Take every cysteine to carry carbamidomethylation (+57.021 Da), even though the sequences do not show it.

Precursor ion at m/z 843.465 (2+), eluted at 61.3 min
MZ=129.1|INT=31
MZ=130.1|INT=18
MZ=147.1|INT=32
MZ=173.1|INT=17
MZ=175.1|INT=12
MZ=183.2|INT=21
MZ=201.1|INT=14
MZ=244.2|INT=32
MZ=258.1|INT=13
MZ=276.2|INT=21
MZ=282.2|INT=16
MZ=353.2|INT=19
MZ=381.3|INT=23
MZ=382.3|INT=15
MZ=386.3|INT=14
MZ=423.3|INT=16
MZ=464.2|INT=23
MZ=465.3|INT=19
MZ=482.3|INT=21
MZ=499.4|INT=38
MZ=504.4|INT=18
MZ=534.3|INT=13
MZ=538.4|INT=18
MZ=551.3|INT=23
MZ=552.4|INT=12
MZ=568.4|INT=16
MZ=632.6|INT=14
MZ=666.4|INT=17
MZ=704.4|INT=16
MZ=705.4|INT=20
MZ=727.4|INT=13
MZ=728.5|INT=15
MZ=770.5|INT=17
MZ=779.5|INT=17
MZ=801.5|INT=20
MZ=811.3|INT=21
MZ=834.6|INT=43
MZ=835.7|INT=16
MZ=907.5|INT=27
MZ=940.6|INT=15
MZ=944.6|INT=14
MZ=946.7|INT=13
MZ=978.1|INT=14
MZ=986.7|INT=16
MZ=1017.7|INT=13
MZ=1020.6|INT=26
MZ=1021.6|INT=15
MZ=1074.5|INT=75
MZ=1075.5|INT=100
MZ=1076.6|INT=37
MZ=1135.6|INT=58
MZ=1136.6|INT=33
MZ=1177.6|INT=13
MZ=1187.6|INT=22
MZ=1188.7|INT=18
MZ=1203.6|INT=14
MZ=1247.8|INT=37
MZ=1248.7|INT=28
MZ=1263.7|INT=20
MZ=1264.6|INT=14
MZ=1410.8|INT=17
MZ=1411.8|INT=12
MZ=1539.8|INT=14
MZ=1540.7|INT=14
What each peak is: 129.1: b2 or y1-H2O; 147.1: y1; 258.1: y2-H2O; 276.2: y2; 386.3: b4; 423.3: y3; 482.3: b5-NH3; 499.4: b5; 534.3: y4-NH3; 551.3: y4; 568.4: a6 or b11²⁺; 632.6: b12²⁺; 666.4: y5; 770.5: b14²⁺ or y13-H2O²⁺; 779.5: y6 or y13²⁺; 834.6: parent-H2O²⁺; 907.5: b9; 1020.6: b10; 1021.6: b10+i; 1135.6: b11; 1136.6: b11+i; 1187.6: y10; 1188.7: y10+i; 1263.7: b12; 1264.6: b12+i; 1410.8: b13; 1411.8: b13+i; 1539.8: b14; 1540.7: b14+i
Putative peptide: GATRLPPTLLDQFEK (prob. 0.99)
Monoisotopic mass: 1684.9148 Da | Matched intensity: 45% | Bonds covered: 8 of 14 | Protein's organism: Mus musculus | Observed mass: 1684.915 Da | Residues whose order the peaks leave open: G1-R4, P6-L9

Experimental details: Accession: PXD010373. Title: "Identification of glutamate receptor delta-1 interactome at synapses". Organism(s): Mus musculus. Conditions of this sample: strain: Swiss; material: brain synaptic membrane fraction; time: postnatal day 15; extract: immunoprecipitation, on-bead tryptic digest. Proteolytic enzyme: trypsin. Instrument and fragmentation method: Orbitrap Fusion Lumos, HCD. Fragment masses are of low resolution, good to about 0.5 m/z.